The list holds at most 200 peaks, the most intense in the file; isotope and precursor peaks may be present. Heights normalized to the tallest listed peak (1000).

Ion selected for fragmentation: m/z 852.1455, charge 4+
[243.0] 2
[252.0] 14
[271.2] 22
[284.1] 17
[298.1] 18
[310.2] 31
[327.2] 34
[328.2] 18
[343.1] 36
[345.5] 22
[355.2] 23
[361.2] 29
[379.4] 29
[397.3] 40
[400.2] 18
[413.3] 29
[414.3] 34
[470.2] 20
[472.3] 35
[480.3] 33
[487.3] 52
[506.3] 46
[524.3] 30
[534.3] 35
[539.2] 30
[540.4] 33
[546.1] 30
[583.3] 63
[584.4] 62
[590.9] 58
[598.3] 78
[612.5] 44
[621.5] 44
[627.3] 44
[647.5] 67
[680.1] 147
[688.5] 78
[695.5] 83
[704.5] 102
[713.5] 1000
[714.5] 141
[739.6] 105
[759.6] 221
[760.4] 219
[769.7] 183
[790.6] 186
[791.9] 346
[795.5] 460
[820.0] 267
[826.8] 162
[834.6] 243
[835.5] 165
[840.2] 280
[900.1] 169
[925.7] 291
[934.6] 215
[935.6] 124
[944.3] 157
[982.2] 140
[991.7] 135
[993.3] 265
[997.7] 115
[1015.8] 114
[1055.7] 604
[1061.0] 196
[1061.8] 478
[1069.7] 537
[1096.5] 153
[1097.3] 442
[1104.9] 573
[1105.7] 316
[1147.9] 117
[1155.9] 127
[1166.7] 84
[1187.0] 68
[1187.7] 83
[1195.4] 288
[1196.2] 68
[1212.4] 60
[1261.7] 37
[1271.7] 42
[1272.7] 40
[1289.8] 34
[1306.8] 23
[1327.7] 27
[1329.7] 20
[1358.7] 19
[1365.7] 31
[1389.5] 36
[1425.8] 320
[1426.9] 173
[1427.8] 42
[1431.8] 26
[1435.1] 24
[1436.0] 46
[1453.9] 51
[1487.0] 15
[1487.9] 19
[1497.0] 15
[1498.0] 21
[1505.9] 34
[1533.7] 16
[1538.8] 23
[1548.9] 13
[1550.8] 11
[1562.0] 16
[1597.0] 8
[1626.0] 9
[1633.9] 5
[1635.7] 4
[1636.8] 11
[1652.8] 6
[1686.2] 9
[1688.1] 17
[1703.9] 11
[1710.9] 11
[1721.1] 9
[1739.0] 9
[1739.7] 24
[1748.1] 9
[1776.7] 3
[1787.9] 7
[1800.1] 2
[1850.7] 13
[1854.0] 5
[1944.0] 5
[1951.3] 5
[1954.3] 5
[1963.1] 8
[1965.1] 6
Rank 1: EIGEFSEHHFYC(cam)AIFIPSTEDHAYQLEK(+8) (near certain)
Modified residues: carbamidomethylation on C12 and a heavy SILAC label on K28 | Molecular formula: C149[13C]6H217N35[15N]2O48S | Theoretical neutral mass: 3404.5539 Da | Bond coverage: 13 of 27 | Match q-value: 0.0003 | Organism: Staphylococcus aureus | Neutral mass: 3404.553 Da
Labelled peaks:
y3-H2O	379.4
y3	397.3
y8++	506.3
y10++	621.5
b11-H2O++	680.1
y5	688.5
y12++	713.5
y6	759.6
y20+++	826.8
y14-H2O++	834.6
y15++	900.1
b15-H2O++	925.7
b15++	934.6
y23+++	944.3
b16-H2O++	982.2
y24+++	993.3
y17++	1015.8
y18++	1097.3
y12	1425.8
y12 M+1	1426.9
y13	1538.8

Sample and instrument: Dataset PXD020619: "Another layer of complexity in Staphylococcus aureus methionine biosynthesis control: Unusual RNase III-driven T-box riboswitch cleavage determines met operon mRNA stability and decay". Source species: Staphylococcus aureus subsp. aureus str. Newman. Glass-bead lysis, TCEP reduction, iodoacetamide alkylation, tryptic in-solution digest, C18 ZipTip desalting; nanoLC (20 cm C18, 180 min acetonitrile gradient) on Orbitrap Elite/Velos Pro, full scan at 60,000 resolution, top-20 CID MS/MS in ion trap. Recorded for this sample: strain: Newman; material: cells; medium: chemically defined medium without methionine; treatment: methionine addition after methionine deprivation; dose: 10 mM methionine. Protease for the digest: trypsin. Fragments were measured at unit resolution, so match them within 0.5 m/z.